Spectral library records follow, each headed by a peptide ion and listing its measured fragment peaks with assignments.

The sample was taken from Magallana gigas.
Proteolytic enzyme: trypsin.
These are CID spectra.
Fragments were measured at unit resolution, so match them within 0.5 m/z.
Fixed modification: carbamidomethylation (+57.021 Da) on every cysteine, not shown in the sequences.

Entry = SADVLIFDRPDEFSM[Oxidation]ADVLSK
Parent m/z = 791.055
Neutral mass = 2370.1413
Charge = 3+
|ProductMz|intensity [%]|ion|
|-----|-----|-----|
|274.3|5|b3|
|373.3|5|b4|
|399.3|4||
|468.3|9|b5-18|
|486.3|12|b5|
|581.4|6|b6-18|
|599.3|11|b6|
|600.3|4|b6 13C|
|632.4|4|y6|
|677.9|16|y12^2|
|746.4|5|b7|
|753.6|10|b13^2|
|756.1|20|y13^2|
|757.0|6||
|763.7|5||
|769.9|5||
|773.5|5||
|779.5|5|y7|
|782.0|10||
|783.0|4||
|813.6|23|y14^2|
|814.5|6||
|819.5|4||
|861.7|5||
|866.5|5|y8|
|887.2|100|y15^2|
|888.0|25||
|943.7|94|y16^2|
|944.5|32||
|1000.2|69|y17^2|
|1001.1|18||
|1013.2|6||
|1017.5|7|b9|
|1049.8|8|y18^2|
|1050.8|5||
|1054.3|5||
|1069.6|9|b19^2|
|1070.7|6||
|1107.3|17|y19^2|
|1108.0|6||
END
Posterior probability: 99%

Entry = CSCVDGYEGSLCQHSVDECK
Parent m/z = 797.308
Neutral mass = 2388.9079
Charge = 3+
|ProductMz|intensity [%]|ion|
|-----|-----|-----|
|408.2|10|b3|
|416.2|5||
|507.2|5|b4|
|622.1|10|b5|
|630.7|7||
|681.7|5|y11^2|
|710.2|14|y12^2|
|711.0|10||
|715.2|6|y18^3|
|756.3|9||
|757.4|6||
|761.2|5||
|762.2|7||
|766.5|6||
|775.1|24|y13^2|
|775.9|6||
|779.6|11||
|780.4|6||
|785.7|11||
|788.0|8||
|789.1|5||
|856.5|8||
|885.1|53|y15^2|
|886.1|20||
|933.4|5||
|934.0|7||
|942.6|100|y16^2|
|943.6|35||
|963.2|10||
|964.2|6||
|978.0|5|b17^2|
|992.1|41|y17^2|
|993.1|13||
|1033.7|6||
|1063.3|6||
|1064.0|5||
|1072.1|53|y18^2|
|1072.9|16||
|1073.5|7||
|1115.7|8|y19^2|
END
Posterior probability: 99%